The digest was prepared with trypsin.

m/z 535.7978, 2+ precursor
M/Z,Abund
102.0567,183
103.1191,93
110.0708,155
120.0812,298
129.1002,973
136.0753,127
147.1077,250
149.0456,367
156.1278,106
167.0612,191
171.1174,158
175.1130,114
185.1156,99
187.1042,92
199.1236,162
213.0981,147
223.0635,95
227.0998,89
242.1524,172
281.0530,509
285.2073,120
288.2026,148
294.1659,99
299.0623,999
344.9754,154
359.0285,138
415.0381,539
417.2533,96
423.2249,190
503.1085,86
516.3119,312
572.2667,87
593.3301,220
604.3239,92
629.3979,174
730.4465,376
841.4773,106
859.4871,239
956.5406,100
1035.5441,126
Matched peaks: y2 288.2026 | y4 516.3119 | y5 629.3979 | y6 730.4465 | y7 859.4871 | y8 956.5406 | y7-H2O 841.4773
Putative peptide: NPETLVELR
Confidence: 99%
PTMs: none; Monoisotopic mass: 1069.5768 Da; Precursor mass error: +4.0 ppm; Intensity explained: 17%; Bonds covered: 6 of 8; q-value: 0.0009; Observed mass: 1069.581 Da; Residues whose order the peaks leave open: V6-E7, L8-R9